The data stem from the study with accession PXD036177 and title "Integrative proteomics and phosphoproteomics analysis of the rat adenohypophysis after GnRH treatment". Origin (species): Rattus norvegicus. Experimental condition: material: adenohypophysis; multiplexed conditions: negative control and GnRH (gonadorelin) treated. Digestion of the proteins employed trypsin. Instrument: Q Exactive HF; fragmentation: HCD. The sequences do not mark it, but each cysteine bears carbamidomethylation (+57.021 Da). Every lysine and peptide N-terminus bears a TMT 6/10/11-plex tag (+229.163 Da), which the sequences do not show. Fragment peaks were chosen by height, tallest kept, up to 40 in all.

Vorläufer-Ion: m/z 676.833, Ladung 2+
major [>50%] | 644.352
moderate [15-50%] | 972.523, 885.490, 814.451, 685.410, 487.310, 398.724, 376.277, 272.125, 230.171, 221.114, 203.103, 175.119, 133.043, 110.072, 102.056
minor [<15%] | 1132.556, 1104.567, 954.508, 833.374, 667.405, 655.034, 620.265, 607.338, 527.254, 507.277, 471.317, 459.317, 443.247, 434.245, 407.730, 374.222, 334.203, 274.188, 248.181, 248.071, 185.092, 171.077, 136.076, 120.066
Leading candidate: GSLPTEASCTT
Probability correct: 0.99
Alternative assignments: none in contention
PTMs: only the fixed ones
Share of listed intensity explained: 45%
Bonds covered: 8 of 10
Labelled peaks:
| m/z | ion |
|---|---|
| 102.056 | y1-H2O |
| 120.066 | y1 |
| 133.043 | C(cam) immonium |
| 203.103 | y2-H2O |
| 221.114 | y2 |
| 230.171 | whole tag |
| 374.222 | b2 |
| 459.317 | a3 |
| 487.310 | b3 |
| 667.405 | b5-H2O |
| 685.410 | b5 |
| 814.451 | b6 |
| 885.490 | b7 |
| 954.508 | b8-H2O |
| 972.523 | b8 |
| 1132.556 | b9 |